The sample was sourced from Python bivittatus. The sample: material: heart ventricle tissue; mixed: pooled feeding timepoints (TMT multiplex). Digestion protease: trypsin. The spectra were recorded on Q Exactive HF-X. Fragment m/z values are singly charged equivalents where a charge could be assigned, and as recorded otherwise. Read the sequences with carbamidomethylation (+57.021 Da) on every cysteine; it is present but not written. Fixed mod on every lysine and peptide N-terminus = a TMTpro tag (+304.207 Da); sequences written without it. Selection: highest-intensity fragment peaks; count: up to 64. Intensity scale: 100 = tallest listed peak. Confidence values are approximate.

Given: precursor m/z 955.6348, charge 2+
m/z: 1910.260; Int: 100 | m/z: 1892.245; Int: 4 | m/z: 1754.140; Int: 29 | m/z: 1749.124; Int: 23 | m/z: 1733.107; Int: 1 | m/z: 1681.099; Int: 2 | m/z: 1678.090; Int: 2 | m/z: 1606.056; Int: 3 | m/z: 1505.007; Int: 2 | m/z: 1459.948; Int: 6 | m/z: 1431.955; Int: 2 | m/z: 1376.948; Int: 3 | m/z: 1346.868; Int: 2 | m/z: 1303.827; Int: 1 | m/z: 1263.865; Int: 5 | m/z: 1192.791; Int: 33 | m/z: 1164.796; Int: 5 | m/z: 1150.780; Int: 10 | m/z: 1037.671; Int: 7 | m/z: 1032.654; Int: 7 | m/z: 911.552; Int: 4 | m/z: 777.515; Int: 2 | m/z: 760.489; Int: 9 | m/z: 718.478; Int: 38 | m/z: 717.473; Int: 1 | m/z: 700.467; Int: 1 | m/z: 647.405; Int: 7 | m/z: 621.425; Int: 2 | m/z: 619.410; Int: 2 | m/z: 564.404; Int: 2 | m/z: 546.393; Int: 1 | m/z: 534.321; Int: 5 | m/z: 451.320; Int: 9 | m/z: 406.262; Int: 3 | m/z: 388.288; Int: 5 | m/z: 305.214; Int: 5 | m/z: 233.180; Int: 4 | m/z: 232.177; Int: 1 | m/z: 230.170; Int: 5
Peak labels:
305.214	tag ion
406.262	b1
451.320	y1
534.321	b2
546.393	y2-H2O
564.404	y2
619.410	a3
621.425	y3
647.405	b3
700.467	y4-H2O
718.478	y4
760.489	b4
1150.780	y5
1164.796	a5
1192.791	b5
1263.865	y6
1346.868	b7
1376.948	y7
1431.955	a8
1459.948	b8
1505.007	y8
1910.260	precursor
Candidate: TQILKPGIK, 99%
Calculated monoisotopic mass: 1909.2546 Da
Precursor error: +0.2 ppm
Backbone bonds with an ion: 8 of 8
Source protein: Non-selective voltage-gated ion channel VDAC1 (VDAC1, A0A9F2W7P8)
Residues: 290-298